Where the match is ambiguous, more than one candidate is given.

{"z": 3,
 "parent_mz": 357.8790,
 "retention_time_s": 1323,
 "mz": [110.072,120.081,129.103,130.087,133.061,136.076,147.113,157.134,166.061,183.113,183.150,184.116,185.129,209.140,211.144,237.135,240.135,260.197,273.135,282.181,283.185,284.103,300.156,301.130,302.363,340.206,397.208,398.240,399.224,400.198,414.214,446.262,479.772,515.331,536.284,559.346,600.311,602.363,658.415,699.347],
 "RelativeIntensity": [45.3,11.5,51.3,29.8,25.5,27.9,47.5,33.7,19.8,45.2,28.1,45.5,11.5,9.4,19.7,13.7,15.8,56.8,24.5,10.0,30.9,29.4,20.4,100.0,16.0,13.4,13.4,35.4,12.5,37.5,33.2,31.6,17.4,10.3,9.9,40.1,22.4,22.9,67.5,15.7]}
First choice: IYHVLGEIK
Confidence: confident, 99%
Competing matches: none found
Molecular formula: C51H82N12O13
Cleavages seen: 7 of 8
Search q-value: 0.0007
Precursor neutral mass: 1070.615 Da
Interpreted peaks: 110.072: imm H; 129.103: y1-H2O; 130.087: y1-NH3; 136.076: imm Y; 147.113: y1; 260.197: y2; 300.156: internal LGE; 398.240: y7^2; 399.224: internal VLGE; 400.198: internal YHV; 414.214: b3; 446.262: y4; 479.772: y8^2; 559.346: y5; 658.415: y6

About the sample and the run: The sample analysed here came from Legionella pneumophila. Sucrose gradient membrane fractionation into 12 fractions, optional 8 M urea extraction, SDS-PAGE, in-gel trypsin/chymotrypsin digestion; Easy-nLC 1200 reversed phase 57 or 87 min gradient, Q Exactive HF data-dependent HCD. For digestion, trypsin was used. Fragmentation technique: HCD.